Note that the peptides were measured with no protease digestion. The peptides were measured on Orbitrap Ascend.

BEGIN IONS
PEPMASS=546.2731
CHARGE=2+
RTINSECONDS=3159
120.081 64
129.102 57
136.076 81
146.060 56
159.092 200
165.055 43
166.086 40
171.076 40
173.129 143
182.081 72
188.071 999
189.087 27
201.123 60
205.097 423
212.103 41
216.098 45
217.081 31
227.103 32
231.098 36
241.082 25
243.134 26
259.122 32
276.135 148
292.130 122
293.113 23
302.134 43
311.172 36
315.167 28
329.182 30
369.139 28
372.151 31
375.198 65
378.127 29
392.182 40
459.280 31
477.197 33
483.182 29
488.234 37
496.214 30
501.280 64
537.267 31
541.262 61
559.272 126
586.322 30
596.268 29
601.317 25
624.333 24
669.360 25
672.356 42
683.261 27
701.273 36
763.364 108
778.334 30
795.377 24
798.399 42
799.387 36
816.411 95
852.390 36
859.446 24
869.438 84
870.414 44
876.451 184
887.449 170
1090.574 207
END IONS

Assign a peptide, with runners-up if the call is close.
- NTIKETEAW (confidence 99%)

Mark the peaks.
- immonium W, 159.092
- y1+, 205.097
- b2+, 216.098
- y2+, 276.135
- int TEA, 302.134
- b3-H2O+, 311.172
- b3+, 329.182
- int KETE, 488.234
- prec-H2O++, 537.267
- b5+, 586.322
- b6-H2O+, 669.360
- y6+, 763.364
- b7-H2O+, 798.399
- b7-NH3+, 799.387
- b7+, 816.411
- b8-H2O+, 869.438
- b8-NH3+, 870.414
- y7+, 876.451
- b8+, 887.449

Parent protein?
Non-structural maintenance of chromosomes element 3 homolog (NSMCE3, Q96MG7), residues 191 to 199.

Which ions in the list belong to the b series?
b2, b3, b5, b7 and b8.